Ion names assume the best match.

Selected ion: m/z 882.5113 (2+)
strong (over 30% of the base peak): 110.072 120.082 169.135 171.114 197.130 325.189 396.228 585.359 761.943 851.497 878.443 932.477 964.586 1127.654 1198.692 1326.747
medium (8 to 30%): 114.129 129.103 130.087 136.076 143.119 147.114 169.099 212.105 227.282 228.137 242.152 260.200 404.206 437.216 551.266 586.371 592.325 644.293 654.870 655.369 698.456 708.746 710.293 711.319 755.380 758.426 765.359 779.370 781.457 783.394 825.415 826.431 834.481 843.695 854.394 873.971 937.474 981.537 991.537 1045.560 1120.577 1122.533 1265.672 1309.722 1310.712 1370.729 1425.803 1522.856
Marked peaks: 147.114 = y1 | 260.200 = y2 | 585.359 = y5 | 698.456 = y6 | 851.497 = y7 | 964.586 = y8 | 1127.654 = y9 | 1198.692 = y10 | 1326.747 = y11 | 1425.803 = y12 | 1522.856 = y13 | 761.943 = y13++ | 171.114 = b2 | 242.152 = b3 | 129.103 = y1-H2O | 130.087 = y1-NH3 | 834.481 = y7-NH3 | 1309.722 = y11-NH3 | 654.870 = y11-H2O++ | 655.369 = y11-NH3++ | 783.394 = b8-NH3 | 143.119 = a2 | 169.099 = int. AP | 169.135 = int. PV-CO | 197.130 = int. PV | 228.137 = int. VQ | 325.189 = int. PVQ | 396.228 = int. APVQ | 110.072 = Imm-H | 136.076 = Imm-Y
Sequence: GLAPVQAYLH(+15.99)IPDIIK 0.90
Modified residues: oxidation on H10
Molecular formula: C83H134N20O22
Monoisotopic mass: 1762.9982 Da
Matched intensity: 62%
Cleavages seen: 12 of 15
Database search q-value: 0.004
Species: Homo sapiens
Neutral mass: 1763.008 Da
Residues the ladder does not order: G1-L2, P12-I14

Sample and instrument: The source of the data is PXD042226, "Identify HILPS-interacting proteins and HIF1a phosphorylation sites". The sample originates from Homo sapiens. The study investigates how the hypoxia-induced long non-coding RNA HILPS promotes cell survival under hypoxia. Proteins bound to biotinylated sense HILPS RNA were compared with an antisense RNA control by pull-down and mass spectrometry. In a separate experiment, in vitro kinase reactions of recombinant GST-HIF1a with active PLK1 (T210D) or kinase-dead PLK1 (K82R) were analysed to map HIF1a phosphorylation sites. Biotinylated RNA pull-downs run on SDS-PAGE, whole-lane gel slices excised; kinase reactions (PLK1, GST-HIF1a, cold ATP, 30°C 1 h) run on SDS-PAGE, GST-HIF1a bands excised; in-gel digestion, LC-MS/MS on Q Exactive. Recorded for this sample: material: RNA pull-down eluate; treatment: bait: biotinylated antisense HILPS RNA (control). The protein sample was treated with trypsin for digestion. Acquisition details: instrument Q Exactive, fragmentation HCD.